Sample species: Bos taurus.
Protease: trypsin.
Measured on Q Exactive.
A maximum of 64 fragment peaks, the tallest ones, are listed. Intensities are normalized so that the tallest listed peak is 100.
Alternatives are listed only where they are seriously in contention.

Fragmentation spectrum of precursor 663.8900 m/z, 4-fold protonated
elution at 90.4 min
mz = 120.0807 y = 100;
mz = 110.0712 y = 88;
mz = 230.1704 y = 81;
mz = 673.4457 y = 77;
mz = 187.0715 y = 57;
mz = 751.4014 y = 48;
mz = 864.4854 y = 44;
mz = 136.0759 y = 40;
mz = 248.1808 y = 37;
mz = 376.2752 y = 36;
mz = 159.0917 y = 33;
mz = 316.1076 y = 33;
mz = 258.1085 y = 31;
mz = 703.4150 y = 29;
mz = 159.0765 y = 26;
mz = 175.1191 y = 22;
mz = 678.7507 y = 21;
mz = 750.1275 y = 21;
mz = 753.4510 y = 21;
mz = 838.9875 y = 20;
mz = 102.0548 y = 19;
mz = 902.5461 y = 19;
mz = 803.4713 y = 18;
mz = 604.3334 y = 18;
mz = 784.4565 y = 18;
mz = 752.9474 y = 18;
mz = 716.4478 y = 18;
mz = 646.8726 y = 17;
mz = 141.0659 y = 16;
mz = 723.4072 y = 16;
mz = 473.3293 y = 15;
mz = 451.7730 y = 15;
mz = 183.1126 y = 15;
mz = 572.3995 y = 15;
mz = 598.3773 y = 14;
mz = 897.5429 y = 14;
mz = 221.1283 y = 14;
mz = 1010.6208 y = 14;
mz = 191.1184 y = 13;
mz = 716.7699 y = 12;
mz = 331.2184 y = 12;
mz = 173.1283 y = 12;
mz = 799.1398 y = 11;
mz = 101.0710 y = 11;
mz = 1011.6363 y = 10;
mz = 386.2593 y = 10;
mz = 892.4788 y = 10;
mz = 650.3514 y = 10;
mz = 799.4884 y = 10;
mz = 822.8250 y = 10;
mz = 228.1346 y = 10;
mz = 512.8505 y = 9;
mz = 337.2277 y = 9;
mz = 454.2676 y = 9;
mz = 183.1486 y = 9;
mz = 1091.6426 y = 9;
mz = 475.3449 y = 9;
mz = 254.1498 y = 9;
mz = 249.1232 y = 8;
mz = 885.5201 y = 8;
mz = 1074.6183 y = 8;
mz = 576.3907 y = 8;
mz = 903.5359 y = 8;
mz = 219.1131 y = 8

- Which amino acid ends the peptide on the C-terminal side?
  Arginine, R.

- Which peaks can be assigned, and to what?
    102.0548 imm E
  120.0807 imm F
  136.0759 imm Y
  159.0765 a2+
  175.1191 y1+
  187.0715 b2+
  230.1704 tag ion
  258.1085 b3+
  451.7730 y5++
  572.3995 internal TLK[TMT6plex]
  646.8726 y8++
  678.7507 y13+++
  703.4150 y9++
  716.4478 y14+++
  750.1275 y15+++
  752.9474 y10++
  753.4510 y10++ 13C
  799.1398 y16+++
  803.4713 y11++
  822.8250 y17+++
  838.9875 y12++
  885.5201 y5-NH3+
  902.5461 y5+

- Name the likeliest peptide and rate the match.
  1) GEAFTLK[TMT6plex]ATVLNYLPK[TMT6plex]C[Carbamidomethyl]IR: almost certain, 99%

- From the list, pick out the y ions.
  y1, y5, y8, y9, y10, y11, y12, y13, y14, y15, y16 and y17.

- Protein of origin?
  Alpha-2-macroglobulin (A2M, Q7SIH1), residues 807 to 825.

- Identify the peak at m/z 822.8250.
  m/z 822.8250 is assigned as y17+++, that is, the last 17 residues (AFTLKATVLNYLPKCIR), charge 3+.

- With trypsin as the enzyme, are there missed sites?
  The enzyme failed to cut after K7 and K16, giving a count of 2.